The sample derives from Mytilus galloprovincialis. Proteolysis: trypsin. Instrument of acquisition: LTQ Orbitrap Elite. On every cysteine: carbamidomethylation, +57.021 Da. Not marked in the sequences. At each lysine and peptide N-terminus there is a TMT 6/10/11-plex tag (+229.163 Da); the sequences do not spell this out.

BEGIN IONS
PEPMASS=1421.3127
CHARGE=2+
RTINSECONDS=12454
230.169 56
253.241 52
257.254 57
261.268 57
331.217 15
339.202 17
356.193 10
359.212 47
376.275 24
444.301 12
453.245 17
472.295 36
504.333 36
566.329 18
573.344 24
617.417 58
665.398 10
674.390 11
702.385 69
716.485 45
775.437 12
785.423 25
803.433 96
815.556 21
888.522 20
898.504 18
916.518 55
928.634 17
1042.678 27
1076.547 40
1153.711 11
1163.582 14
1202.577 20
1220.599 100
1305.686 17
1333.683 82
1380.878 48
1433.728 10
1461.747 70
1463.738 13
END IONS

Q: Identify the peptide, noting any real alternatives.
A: EITETICSGIQPLQNLVVLQK - 0.99

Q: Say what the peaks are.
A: {"b9": 1220.599, "b5": 803.433, "b10": 1333.683, "b11": 1461.747, "b4": 702.385, "y3": 617.417, "tag ion": 230.169, "b6": 916.518, "y10": 1380.878, "b1": 359.212, "y4": 716.485, "b7": 1076.547, "b2": 472.295, "y2": 504.333, "y7": 1042.678, "b5-H2O": 785.423, "b3": 573.344, "y1": 376.275, "y5": 815.556, "a6": 888.522, "b6-H2O": 898.504, "internal PLQNL": 566.329, "a10": 1305.686, "internal IQP": 339.202, "y6": 928.634, "internal PLQN": 453.245, "a1": 331.217, "b8": 1163.582, "a2": 444.301, "a5": 775.437, "y8-NH3": 1153.711, "a4": 674.390, "internal LQN": 356.193, "internal PLQNLV": 665.398}